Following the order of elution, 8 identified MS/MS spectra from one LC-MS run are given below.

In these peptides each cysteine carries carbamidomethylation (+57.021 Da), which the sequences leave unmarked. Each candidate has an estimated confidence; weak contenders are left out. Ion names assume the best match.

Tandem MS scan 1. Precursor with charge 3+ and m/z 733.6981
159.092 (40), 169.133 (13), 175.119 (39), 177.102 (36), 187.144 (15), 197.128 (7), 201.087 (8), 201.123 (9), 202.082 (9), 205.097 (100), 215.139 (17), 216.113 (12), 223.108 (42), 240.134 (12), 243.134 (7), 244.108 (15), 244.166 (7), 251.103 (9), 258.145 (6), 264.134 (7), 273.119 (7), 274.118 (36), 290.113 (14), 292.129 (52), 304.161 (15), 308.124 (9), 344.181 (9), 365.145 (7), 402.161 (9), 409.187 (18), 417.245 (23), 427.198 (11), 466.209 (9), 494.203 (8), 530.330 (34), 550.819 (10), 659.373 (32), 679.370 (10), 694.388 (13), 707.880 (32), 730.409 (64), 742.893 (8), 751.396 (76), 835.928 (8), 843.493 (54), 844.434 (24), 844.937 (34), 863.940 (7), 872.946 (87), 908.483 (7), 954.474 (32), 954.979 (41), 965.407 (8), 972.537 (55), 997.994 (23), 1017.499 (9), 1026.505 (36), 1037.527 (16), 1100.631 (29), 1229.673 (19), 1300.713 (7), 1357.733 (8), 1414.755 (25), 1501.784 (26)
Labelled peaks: y1 = 175.119, y2 = 304.161, y3 = 417.245, y4 = 530.330, y5 = 659.373, y6 = 730.409, y7 = 843.493, y8 = 972.537, y9 = 1100.631, y9^2 = 550.819, y10 = 1229.673, y11 = 1300.713, y12 = 1357.733, y12^2 = 679.370, y13 = 1414.755, y13^2 = 707.880, y14 = 1501.784, y14^2 = 751.396, y15^2 = 844.434, y16^2 = 872.946, y17^2 = 954.474, y18^2 = 997.994, y19^2 = 1026.505, b2 = 205.097, b3 = 292.129, y15-NH3^2 = 835.928, y16-H2O^2 = 863.940, y19-H2O^2 = 1017.499, b3-H2O = 274.118, b5-H2O = 494.203, a2 = 177.102, a3 = 264.134, internal-AE = 201.087, internal-SGG = 202.082, internal-EL-CO = 215.139, internal-GW-CO = 216.113, internal-SY-CO = 223.108, internal-EK-H2O = 240.134, internal-EL = 243.134, internal-GW = 244.108, internal-SY = 251.103, internal-EK = 258.145, internal-SGGA = 273.119, internal-GSY-H2O = 290.113, internal-GSY = 308.124, internal-GSYG = 365.145, immonium W = 159.092, y15^2 13C = 844.937, y17^2 13C = 954.979
Suggested sequence: FGSYGWSGGAEKELAEIIER (confident)
Formula: C99H147N25O32; Precursor mass error: +3.7 ppm; Share of listed intensity explained: 89%; Cleavages seen: 19 of 19; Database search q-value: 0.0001; Species: Acetivibrio thermocellus

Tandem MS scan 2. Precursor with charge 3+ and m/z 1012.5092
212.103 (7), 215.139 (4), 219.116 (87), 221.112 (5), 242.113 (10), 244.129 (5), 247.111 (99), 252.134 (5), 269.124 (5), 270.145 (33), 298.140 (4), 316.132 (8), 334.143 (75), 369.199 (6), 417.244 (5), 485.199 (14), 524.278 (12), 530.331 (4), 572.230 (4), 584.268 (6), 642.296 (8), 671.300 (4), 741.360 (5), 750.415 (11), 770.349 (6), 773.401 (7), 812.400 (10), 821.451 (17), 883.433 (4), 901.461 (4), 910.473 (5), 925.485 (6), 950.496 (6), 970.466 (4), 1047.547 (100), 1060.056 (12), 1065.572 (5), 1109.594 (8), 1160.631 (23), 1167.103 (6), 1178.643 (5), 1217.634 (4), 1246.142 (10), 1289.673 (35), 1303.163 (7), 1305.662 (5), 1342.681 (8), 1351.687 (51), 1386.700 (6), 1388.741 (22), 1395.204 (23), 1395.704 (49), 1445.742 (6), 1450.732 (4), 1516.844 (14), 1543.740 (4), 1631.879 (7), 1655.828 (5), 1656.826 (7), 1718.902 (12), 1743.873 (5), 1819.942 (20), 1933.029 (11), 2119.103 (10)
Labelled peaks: y3 = 417.244, y4 = 530.331, y6 = 750.415, y7 = 821.451, y8 = 950.496, y9 = 1047.547, y9^2 = 524.278, y10 = 1160.631, y11 = 1289.673, y12 = 1388.741, y13 = 1516.844, y14 = 1631.879, y15 = 1718.902, y16 = 1819.942, y16^2 = 910.473, y17 = 1933.029, y18 = 2119.103, y18^2 = 1060.056, y19^2 = 1109.594, y20^2 = 1167.103, y21^2 = 1217.634, y22^2 = 1246.142, y23^2 = 1303.163, y24^2 = 1351.687, y25^2 = 1395.204, b2 = 247.111, b3 = 334.143, y16-H2O^2 = 901.461, y24-H2O^2 = 1342.681, y25-NH3^2 = 1386.700, b3-CH4SO = 270.145, b3-H2O = 316.132, a2 = 219.116, internal-PN = 212.103, internal-LT = 215.139, internal-DK = 244.129, internal-PNG = 269.124, internal-PEA = 298.140, internal-PNGTD = 485.199, internal-PNGTDV = 584.268, y25^2 13C = 1395.704
Suggested sequence: M[Oxidation]VSPNGTDVWLTSDKVELPEAGYILER (confident)
Formula: C134H211N33O45S; Precursor mass error: +3.3 ppm; Share of listed intensity explained: 87%; Cleavages seen: 22 of 26; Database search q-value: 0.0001; Species: Methanothermobacter thermautotrophicus

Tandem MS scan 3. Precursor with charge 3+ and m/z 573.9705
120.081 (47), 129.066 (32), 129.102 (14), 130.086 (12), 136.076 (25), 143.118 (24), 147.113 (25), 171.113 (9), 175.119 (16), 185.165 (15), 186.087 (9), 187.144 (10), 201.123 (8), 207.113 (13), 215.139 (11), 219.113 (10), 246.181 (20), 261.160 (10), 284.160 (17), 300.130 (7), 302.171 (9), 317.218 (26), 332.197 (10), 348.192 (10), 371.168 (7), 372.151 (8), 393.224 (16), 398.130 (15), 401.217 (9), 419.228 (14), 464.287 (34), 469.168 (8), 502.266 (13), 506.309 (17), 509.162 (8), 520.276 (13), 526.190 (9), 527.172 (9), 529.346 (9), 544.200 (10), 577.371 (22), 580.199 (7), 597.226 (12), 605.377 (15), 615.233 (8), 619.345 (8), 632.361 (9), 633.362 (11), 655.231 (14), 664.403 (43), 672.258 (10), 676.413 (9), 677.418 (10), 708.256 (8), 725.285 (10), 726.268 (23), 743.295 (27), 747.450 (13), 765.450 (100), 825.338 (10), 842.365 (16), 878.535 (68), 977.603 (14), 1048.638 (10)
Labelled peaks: y1 = 147.113, y2 = 246.181, y3 = 317.218, y4 = 464.287, y5 = 577.371, y6 = 664.403, y7 = 765.450, y8 = 878.535, y9 = 977.603, y10 = 1048.638, b2 = 129.066, b6 = 544.200, b7 = 672.258, b8 = 743.295, b9 = 842.365, y1-H2O = 129.102, y1-NH3 = 130.086, b5-H2O = 469.168, b6-H2O = 526.190, b6-NH3 = 527.172, b7-NH3 = 655.231, b8-H2O = 725.285, b8-NH3 = 726.268, b9-NH3 = 825.338, internal-AV-CO = 143.118, internal-AV = 171.113, internal-GQ = 186.087, internal-IT-CO = 187.144, internal-SL = 201.123, internal-IT = 215.139, internal-FA = 219.113, internal-LF = 261.160, internal-ITS-H2O = 284.160, internal-NGQ = 300.130, internal-ITS = 302.171, internal-LFA = 332.197, internal-SLF = 348.192, internal-NGQA = 371.168, internal-SLFA = 419.228, immonium F = 120.081
Suggested sequence: GAEDNGQAVITSLFAVK (confident)
Formula: C75H122N20O26; Precursor mass error: +3.3 ppm; Share of listed intensity explained: 73%; Cleavages seen: 12 of 16; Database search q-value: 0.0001; Species: Coprothermobacter proteolyticus
Probable second peptide in the scan: AYGQSSVFEAAVIFAR (3+), giving y1 = 175.119, y3 = 393.224, y4 = 506.309, y5 = 605.377, y6 = 676.413, y7 = 747.450

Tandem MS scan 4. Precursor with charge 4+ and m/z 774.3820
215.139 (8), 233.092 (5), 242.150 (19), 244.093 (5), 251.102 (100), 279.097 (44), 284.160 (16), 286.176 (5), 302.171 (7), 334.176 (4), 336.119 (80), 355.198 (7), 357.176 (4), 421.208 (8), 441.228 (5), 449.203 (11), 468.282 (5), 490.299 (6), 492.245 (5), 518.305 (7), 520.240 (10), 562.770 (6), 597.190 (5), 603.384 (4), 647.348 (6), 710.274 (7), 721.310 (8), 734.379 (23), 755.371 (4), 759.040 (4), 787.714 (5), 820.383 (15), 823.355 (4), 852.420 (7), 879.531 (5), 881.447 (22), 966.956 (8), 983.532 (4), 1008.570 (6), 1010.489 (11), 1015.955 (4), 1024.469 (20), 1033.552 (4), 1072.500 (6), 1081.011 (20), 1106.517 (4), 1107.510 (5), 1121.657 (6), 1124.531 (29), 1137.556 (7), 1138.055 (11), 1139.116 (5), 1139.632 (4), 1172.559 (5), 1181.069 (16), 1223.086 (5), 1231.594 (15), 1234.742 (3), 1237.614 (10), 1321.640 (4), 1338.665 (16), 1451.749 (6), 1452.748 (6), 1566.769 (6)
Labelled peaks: y4 = 518.305, y5 = 647.348, y7 = 881.447, y7^2 = 441.228, y8 = 1010.489, y9 = 1124.531, y9^2 = 562.770, y10 = 1237.614, y11 = 1338.665, y12 = 1451.749, y13 = 1566.769, y14^2 = 852.420, y16^2 = 966.956, y17^2 = 1024.469, y18^2 = 1081.011, y19^2 = 1137.556, y20^3 = 787.714, y21^2 = 1231.594, b2 = 279.097, b3 = 336.119, b4 = 449.203, b5 = 520.240, b7 = 734.379, b21^2 = 1181.069, y9-H2O = 1106.517, y9-NH3 = 1107.510, y11-NH3 = 1321.640, y17-NH3^2 = 1015.955, y18-NH3^2 = 1072.500, y21-NH3^2 = 1223.086, b21-NH3^2 = 1172.559, a2 = 251.102, a4 = 421.208, a5 = 492.245, internal-LT = 215.139, internal-GLA = 242.150, internal-NE = 244.093, internal-LTS-H2O = 284.160, internal-ALT = 286.176, internal-LTS = 302.171, internal-YGL = 334.176, internal-INE = 357.176, y19^2 13C = 1138.055, y12 13C = 1452.748
Suggested sequence: DYGLALTSLIDNDHDITINEFSENTKR (confident)
Formula: C133H208N36O49; Precursor mass error: +3.2 ppm; Share of listed intensity explained: 85%; Cleavages seen: 21 of 26; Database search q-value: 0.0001; Species: Acetivibrio thermocellus

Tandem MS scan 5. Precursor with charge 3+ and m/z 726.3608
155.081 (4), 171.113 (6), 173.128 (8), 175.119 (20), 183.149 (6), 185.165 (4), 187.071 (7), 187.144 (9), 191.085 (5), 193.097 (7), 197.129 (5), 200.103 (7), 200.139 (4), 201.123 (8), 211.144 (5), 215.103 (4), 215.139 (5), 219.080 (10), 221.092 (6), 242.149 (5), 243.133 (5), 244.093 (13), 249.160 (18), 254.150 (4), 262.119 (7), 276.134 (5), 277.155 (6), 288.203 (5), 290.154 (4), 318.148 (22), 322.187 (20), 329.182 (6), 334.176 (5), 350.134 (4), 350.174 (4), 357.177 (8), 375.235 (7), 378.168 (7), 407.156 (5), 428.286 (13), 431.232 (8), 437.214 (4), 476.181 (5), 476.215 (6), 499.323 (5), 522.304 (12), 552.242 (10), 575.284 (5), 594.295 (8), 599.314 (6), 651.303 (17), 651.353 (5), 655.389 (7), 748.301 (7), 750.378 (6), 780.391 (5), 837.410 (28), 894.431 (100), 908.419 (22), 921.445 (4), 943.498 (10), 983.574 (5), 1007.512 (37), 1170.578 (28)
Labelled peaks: y1 = 175.119, y2 = 288.203, y3 = 375.235, y4 = 522.304, y5 = 651.353, y6 = 780.391, y7 = 837.410, y8 = 894.431, y9 = 1007.512, y10 = 1170.578, b2 = 219.080, b3 = 318.148, b4 = 431.232, b5 = 594.295, b9 = 908.419, b2-CH4SO = 155.081, b3-CH4SO = 254.150, a2 = 191.085, a3 = 290.154, internal-AV = 171.113, internal-SL-CO = 173.128, internal-AD = 187.071, internal-YG-CO = 193.097, internal-SL = 201.123, internal-YG = 221.092, internal-GAD = 244.093, internal-LY-CO = 249.160, internal-LY = 277.155, internal-LYG = 334.176, internal-ADAV = 357.177, internal-YGAD = 407.156
Suggested sequence: M[Oxidation]AVLYGADAVYLGGEEFSLR (confident)
Formula: C98H149N23O31S; Precursor mass error: +4.4 ppm; Share of listed intensity explained: 66%; Cleavages seen: 15 of 19; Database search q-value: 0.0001; Species: Acetivibrio thermocellus

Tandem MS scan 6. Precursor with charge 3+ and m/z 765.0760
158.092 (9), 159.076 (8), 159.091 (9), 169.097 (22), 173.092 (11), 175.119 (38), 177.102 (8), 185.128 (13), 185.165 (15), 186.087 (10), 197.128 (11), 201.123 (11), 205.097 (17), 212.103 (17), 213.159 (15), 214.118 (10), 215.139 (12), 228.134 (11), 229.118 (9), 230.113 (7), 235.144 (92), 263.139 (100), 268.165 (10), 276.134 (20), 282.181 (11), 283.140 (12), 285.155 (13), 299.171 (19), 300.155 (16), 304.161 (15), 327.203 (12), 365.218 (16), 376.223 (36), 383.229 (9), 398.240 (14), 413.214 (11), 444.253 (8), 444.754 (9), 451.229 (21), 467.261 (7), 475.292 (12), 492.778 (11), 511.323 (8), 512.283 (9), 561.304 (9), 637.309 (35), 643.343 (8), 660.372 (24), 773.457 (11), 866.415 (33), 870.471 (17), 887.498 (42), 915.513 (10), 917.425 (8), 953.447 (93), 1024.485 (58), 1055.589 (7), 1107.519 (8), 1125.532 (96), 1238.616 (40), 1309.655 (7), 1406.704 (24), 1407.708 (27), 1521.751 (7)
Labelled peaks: y1 = 175.119, y2 = 304.161, y3 = 451.229, y4 = 637.309, y6 = 866.415, y7 = 953.447, y8 = 1024.485, y9 = 1125.532, y10 = 1238.616, y11 = 1309.655, y12 = 1406.704, b2 = 263.139, b3 = 376.223, b4 = 475.292, b6 = 660.372, b7 = 773.457, b8 = 887.498, b10 = 1055.589, y1-NH3 = 158.092, y9-H2O = 1107.519, b6-NH3 = 643.343, b8-NH3 = 870.471, a2 = 235.144, internal-AS = 159.076, internal-PA = 169.097, internal-TA = 173.092, internal-AL = 185.128, internal-VI-CO = 185.165, internal-NA = 186.087, internal-IT-H2O = 197.128, internal-NP = 212.103, internal-VI = 213.159, internal-VN = 214.118, internal-IT = 215.139, internal-LN = 228.134, internal-TQ = 230.113, internal-PAI = 282.181, internal-NPA = 283.140, internal-VNA = 285.155, internal-NAL = 299.171, internal-IVN = 327.203, internal-PAIT = 383.229, internal-IVNA = 398.240, internal-NALN = 413.214, immonium W = 159.091, y12 13C = 1407.708
Suggested sequence: YVIVNALNPAITASTQWFER (confident)
Formula: C106H161N27O30; Precursor mass error: +6.9 ppm; Share of listed intensity explained: 85%; Cleavages seen: 16 of 19; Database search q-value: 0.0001; Species: Acetivibrio thermocellus

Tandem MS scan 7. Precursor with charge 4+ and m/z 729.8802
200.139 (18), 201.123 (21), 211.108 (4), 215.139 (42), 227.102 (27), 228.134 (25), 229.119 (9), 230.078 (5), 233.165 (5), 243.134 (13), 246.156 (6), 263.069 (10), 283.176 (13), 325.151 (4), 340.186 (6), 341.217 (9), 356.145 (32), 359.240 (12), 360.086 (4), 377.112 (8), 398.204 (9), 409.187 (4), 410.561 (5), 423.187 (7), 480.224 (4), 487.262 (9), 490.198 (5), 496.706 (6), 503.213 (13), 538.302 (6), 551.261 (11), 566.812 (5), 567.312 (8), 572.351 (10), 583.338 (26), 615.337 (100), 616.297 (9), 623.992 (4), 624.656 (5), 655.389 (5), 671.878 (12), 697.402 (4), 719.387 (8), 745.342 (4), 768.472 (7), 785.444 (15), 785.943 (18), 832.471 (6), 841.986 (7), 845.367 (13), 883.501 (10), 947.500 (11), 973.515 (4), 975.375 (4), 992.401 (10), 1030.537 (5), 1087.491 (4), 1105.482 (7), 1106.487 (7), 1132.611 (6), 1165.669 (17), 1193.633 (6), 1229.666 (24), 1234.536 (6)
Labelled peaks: y2 = 246.156, y3 = 359.240, y5 = 572.351, y6 = 719.387, y7 = 832.471, y8 = 947.500, y9^2 = 538.302, y10 = 1132.611, y10^2 = 566.812, y11 = 1229.666, y11^2 = 615.337, y11^3 = 410.561, y12^2 = 671.878, y14^2 = 785.444, y15^2 = 841.986, b2 = 243.134, b3 = 340.186, b6 = 745.342, b9 = 1087.491, b10 = 1234.536, y6-CH4SO = 655.389, y7-CH4SO = 768.472, y8-CH4SO = 883.501, y11-CH4SO = 1165.669, y11-CH4SO^2 = 583.338, a2 = 215.139, internal-LN-CO = 200.139, internal-DI-CO = 201.123, internal-PE = 227.102, internal-LN = 228.134, internal-DI = 229.119, internal-ND = 230.078, internal-DM[Oxidation] = 263.069, internal-PGK = 283.176, internal-ILN = 341.217, internal-PEE = 356.145, internal-NDM[Oxidation] = 377.112, internal-PGKD = 398.204, internal-LNDM[Oxidation] = 490.198, internal-PEEF = 503.213, internal-PEEFL = 616.297, y14^2 13C = 785.943
Suggested sequence: ELPEEFLNDM[Oxidation]ILNLPGKDIM[Oxidation]NVLAR (confident)
Formula: C128H210N32O41S2; Precursor mass error: +4.9 ppm; Share of listed intensity explained: 82%; Cleavages seen: 16 of 24; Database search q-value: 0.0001; Species: Acetivibrio thermocellus

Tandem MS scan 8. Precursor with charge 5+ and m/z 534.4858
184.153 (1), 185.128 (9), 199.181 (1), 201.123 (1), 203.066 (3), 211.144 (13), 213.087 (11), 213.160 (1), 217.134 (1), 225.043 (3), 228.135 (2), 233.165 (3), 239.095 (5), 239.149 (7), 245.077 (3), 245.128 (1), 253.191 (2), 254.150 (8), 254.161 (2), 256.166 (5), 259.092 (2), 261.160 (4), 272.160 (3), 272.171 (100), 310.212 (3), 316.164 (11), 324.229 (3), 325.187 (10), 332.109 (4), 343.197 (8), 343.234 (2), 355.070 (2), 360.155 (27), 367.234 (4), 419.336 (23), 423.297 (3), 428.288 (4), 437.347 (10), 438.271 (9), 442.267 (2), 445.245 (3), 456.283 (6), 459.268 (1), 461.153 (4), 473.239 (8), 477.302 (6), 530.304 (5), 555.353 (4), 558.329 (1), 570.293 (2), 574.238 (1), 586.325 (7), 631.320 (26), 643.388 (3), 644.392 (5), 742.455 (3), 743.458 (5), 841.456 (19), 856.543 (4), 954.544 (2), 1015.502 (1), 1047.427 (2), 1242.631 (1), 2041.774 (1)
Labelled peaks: y2 = 272.171, y5 = 631.320, y5^2 = 316.164, y7 = 841.456, y8 = 954.544, b2 = 185.128, b3 = 256.166, b4 = 343.197, b5 = 456.283, b6 = 555.353, b10 = 1015.502, b12 = 1242.631, y2-H2O = 254.161, b4-H2O = 325.187, b5-H2O = 438.271, a5 = 428.288, internal-SL = 201.123, internal-SD = 203.066, internal-PD = 213.087, internal-LV = 213.160, internal-PF-CO = 217.134, internal-LN = 228.135, internal-FI-CO = 233.165, internal-DE = 245.077, internal-PF = 245.128, internal-IAS-H2O = 254.150, internal-EE = 259.092, internal-FI = 261.160, internal-IAS = 272.160, internal-SDE = 332.109, internal-PDF = 360.155, internal-SDEE = 461.153, internal-PDFI = 473.239, internal-PLPFD = 570.293, internal-PDFIL = 586.325
Suggested sequence: AIASLVSDEELNPDFILPLPFDPR (probable)
Formula: C123H190N28O38; Precursor mass error: +4.9 ppm; Share of listed intensity explained: 71%; Cleavages seen: 11 of 23; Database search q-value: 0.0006; Species: Acetivibrio thermocellus
Probable second peptide in the scan: LPIVLAAVNR (2+), giving b2 = 211.144, b3 = 324.229, b4 = 423.297, y4 = 459.268, y5 = 530.304, y6 = 643.388, y7 = 742.455

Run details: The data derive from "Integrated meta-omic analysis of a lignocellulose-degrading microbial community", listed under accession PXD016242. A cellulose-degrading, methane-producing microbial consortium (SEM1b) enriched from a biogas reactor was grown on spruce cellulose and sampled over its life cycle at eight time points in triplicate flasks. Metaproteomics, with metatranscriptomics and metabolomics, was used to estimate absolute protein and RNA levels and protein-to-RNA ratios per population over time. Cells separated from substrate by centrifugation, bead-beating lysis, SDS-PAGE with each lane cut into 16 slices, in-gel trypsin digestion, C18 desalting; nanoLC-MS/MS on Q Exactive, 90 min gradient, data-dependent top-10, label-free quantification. Conditions of this sample: organism: SEM1b microbial consortium (Ruminiclostridium thermocellum, Coprothermobacter proteolyticus, Methanothermobacter thermautotrophicus and others); material: cells from culture; medium: spruce cellulose medium; time: 23 h. The proteins underwent trypsin digestion. The instrument in this experiment was Q Exactive; ions were fragmented by HCD.